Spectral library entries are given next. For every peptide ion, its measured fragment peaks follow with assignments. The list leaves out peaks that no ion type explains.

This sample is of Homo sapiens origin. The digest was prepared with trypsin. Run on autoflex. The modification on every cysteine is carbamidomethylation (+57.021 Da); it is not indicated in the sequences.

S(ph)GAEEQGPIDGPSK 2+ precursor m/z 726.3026
	225.026 <3> [b2]
	268.067 <6> [a3]
	296.062 <28> [b3]
	327.129 <14> [b4-H3PO4]
	388.216 <19> [y4]
	425.103 <10> [b4]
	456.169 <24> [b5-H3PO4]
	485.230 <3> [y5-H2O]
	503.244 <24> [y5]
	554.147 <15> [b5]
	569.766 <5> [y11-H2O²⁺]
	578.776 <11> [y11²⁺]
	584.228 <24> [b6-H3PO4]
	641.251 <19> [b7-H3PO4]
	677.314 <100> [precursor-H3PO4²⁺]
	682.202 <13> [b6]
	713.378 <33> [y7]
	717.301 <5> [precursor-H2O²⁺]
	717.796 <9> [precursor-NH3²⁺]
	770.399 <81> [y8]
	851.389 <9> [b9-H3PO4]
	881.433 <10> [y9-NH3]
	898.458 <34> [y9]
	949.363 <8> [b9]
	966.408 <4> [b10-H3PO4]
	1027.499 <25> [y10]
	1064.393 <8> [b10]
	1156.542 <21> [y11]
Confidence: 99%